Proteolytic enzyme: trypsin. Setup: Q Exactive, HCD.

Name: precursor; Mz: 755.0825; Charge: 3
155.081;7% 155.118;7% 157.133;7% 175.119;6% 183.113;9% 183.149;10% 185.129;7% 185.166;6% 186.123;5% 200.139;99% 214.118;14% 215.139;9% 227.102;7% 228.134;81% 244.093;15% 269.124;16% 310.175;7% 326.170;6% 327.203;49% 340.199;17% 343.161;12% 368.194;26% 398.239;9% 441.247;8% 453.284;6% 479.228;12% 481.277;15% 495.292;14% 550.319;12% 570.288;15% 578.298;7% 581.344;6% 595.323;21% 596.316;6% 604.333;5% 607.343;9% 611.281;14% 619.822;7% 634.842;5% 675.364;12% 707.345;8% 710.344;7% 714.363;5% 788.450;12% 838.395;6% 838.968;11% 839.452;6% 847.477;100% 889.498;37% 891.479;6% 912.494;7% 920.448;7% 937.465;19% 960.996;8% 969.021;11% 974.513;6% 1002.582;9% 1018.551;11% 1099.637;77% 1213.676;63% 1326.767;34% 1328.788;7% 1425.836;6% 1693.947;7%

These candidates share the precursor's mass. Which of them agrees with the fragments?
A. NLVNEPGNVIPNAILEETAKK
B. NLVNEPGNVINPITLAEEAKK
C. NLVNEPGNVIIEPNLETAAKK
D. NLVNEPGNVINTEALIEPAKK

Result: B, NLVNEPGNVINPITLAEEAKK.

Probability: 0.99
Fragment ions: internal PG (155.08); internal LA-CO (157.13); internal LA (185.13); internal VN-CO (186.12); a2 (200.14); internal VN (214.12); internal IT (215.14); internal EP (227.10); b2 (228.13); internal NE (244.09); internal PGN (269.12); b3-NH3 (310.18); b3 (327.20); internal VNE (343.16); internal PGNV (368.19); b4 (441.25); internal PGNVI (481.28); y10^2+ (550.32); b5 (570.29); internal PGNVIN (595.32); y5 (604.33); y11^2+ (607.34); y6 (675.36); y7 (788.45); y16-NH3^2+ (838.97); y16^2+ (847.48); y8 (889.50); b9-NH3 (920.45); b9 (937.47); y18^2+ (969.02); y9 (1002.58); y19^2+ (1018.55); y10 (1099.64); y11 (1213.68); y12 (1326.77); y13 (1425.84); y16 (1693.95)